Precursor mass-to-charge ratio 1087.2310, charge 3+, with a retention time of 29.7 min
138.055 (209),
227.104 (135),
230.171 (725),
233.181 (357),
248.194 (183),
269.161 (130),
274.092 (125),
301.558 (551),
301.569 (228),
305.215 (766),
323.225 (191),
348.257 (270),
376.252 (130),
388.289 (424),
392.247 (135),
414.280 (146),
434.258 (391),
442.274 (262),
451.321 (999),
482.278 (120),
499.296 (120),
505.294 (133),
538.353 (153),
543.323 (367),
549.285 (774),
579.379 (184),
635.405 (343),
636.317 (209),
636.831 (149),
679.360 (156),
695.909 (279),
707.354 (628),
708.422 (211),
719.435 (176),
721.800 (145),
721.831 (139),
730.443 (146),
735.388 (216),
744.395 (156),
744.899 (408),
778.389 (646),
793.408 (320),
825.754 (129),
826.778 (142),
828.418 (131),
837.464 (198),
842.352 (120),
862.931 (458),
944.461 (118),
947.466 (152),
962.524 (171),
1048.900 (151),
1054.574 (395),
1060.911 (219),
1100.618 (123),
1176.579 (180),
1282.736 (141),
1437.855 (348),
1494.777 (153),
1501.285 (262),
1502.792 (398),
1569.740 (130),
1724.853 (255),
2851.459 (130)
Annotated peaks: y1 at 451.321, y2 at 579.379, y3 at 708.422, y4 at 837.464, y7 at 1437.855, y7++ at 719.435, b1 at 434.258, b2 at 549.285, b3 at 636.317, b4 at 707.354, b5 at 778.389, y15-H2O++ at 1100.618, b7-H3PO4 at 944.461, b15-H3PO4 at 1724.853, b15-H3PO4++ at 862.931, a4 at 679.360, parent-H3PO4+++ at 1054.574, int(PAK(tmtpro)E) at 730.443, tag ion at 305.215
Best hit: (tmtpro)-EN(deam)SAAPS(ph)PGRPQSASPAK(tmtpro)EEQK(tmtpro)
Probability correct: 80%
Measured neutral mass: 3258.671 Da

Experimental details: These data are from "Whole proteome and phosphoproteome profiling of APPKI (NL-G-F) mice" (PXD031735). Biological source: Mus musculus. Conditions of this sample: material: brain. Digestion of the proteins employed trypsin. Setup: Q Exactive HF, HCD.